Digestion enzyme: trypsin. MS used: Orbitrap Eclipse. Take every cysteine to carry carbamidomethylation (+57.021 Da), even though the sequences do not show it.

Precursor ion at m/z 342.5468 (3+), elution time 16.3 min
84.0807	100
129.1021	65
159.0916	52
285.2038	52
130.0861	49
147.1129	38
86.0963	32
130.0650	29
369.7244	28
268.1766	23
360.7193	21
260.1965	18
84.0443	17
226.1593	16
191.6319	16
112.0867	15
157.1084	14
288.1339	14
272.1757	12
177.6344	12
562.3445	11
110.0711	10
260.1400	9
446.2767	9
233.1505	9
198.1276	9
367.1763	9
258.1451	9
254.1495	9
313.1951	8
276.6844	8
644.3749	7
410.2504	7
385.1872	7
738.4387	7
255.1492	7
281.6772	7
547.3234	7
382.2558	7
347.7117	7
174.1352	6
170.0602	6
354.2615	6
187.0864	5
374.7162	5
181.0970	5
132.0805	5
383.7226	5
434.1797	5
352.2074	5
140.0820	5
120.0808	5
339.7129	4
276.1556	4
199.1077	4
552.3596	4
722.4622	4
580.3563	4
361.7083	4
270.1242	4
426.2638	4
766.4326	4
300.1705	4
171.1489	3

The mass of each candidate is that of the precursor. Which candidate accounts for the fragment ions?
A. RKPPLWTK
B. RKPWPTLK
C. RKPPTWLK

Candidate C, RKPPTWLK. Matched b and y ion counts: 6 for A, 8 for B and 11 for C.

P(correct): 99%
Labelled peaks:
m/z 84.08: Imm-K-NH3
m/z 86.10: Imm-L/I
m/z 112.09: Imm-R-NH3
m/z 129.10: y1-H2O
m/z 130.09: y1-NH3
m/z 147.11: y1
m/z 159.09: Imm-W
m/z 191.63: b3^2
m/z 260.20: y2
m/z 268.18: b2-NH3
m/z 281.68: b5-H2O^2
m/z 285.20: b2
m/z 354.26: a3
m/z 367.18: internal-PTW-H2O
m/z 374.72: b6-H2O^2
m/z 382.26: b3
m/z 383.72: b6^2
m/z 385.19: internal-PTW
m/z 426.26: y7-H2O^2
m/z 446.28: y3
m/z 547.32: y4
m/z 552.36: a5
m/z 562.34: b5-H2O
m/z 580.36: b5
m/z 644.37: y5
m/z 738.44: a6
m/z 766.43: b6